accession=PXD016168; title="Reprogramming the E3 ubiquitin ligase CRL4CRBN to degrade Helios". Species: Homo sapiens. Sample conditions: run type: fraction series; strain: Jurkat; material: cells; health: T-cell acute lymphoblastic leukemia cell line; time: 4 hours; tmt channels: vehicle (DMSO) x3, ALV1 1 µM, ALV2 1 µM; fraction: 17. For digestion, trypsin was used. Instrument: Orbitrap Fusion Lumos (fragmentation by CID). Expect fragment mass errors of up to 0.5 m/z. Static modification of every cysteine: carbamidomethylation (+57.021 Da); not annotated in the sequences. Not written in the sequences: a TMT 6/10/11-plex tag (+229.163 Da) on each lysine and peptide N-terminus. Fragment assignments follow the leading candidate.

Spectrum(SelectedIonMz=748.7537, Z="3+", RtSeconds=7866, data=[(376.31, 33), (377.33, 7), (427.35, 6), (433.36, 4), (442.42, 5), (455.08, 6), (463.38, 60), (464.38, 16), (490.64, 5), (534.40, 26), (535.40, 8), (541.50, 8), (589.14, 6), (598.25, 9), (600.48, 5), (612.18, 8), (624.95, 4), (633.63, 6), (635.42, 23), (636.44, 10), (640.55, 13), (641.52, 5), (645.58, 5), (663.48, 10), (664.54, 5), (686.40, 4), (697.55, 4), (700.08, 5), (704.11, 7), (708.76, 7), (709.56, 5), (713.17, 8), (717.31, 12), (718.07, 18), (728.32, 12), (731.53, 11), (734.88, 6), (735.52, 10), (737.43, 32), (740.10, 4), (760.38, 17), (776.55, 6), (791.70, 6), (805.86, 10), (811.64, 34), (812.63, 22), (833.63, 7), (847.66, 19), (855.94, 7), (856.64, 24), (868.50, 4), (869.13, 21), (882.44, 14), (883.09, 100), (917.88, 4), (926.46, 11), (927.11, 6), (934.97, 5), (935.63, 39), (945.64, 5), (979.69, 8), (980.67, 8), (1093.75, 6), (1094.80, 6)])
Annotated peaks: y1+ 376.31 | y2+ 463.38 | y3+ 534.40 | y4+ 663.48 | y5+ 776.55 | y9++ 633.63 | y11++ 717.31 | b2+ 442.42 | b3+ 541.50 | b4+ 640.55 | b5+ 697.55 | b6+ 811.64 | b8+ 979.69 | b9+ 1093.75 | b10++ 598.25 | b13++ 791.70 | y1+ isotope 377.33 | y2+ isotope 464.38 | y3+ isotope 535.40 | b4+ isotope 641.52 | y4+ isotope 664.54 | b6+ isotope 812.63
Best candidate: VIVVGNPANTNCLT[Formyl]ASK
Chance of being right: 85%
Elemental formula: C91[13C]8H168N24[15N]2O30S | Theoretical neutral mass: 2243.2349 Da | From protein: Malate dehydrogenase, cytoplasmic (MDH1, P40925) | Location: 126-142 | Taxon: Homo sapiens | Observed mass: 2243.239 Da